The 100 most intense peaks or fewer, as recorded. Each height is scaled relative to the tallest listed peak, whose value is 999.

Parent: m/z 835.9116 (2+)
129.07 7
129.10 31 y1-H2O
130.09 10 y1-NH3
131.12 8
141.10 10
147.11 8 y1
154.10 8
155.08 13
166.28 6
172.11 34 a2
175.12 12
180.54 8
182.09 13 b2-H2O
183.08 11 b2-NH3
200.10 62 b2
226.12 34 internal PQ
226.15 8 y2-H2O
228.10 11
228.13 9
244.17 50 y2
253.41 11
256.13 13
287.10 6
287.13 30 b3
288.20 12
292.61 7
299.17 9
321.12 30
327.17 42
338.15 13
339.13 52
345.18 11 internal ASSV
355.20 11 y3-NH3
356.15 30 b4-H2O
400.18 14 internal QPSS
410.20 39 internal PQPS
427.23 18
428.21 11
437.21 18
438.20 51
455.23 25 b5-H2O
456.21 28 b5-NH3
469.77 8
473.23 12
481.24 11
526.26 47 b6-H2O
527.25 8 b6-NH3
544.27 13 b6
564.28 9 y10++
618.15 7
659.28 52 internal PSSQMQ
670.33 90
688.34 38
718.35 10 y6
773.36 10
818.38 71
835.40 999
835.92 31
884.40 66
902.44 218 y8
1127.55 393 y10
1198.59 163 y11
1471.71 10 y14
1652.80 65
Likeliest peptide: QASSVAPQPSSQMQPK - almost certain, 99%
Modified residues: none
Precursor mass error: -0.4 ppm
Bond coverage: 8 of 15
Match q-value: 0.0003
Stretches of unproven order: Q1-A2, S4-V5, P7-Q8, P9-S10, S11-Q14

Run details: The sample was sourced from Nematostella vectensis. The digestion used trypsin. MS instrument: Q Exactive. Note that fragments of known charge are reported as if singly charged.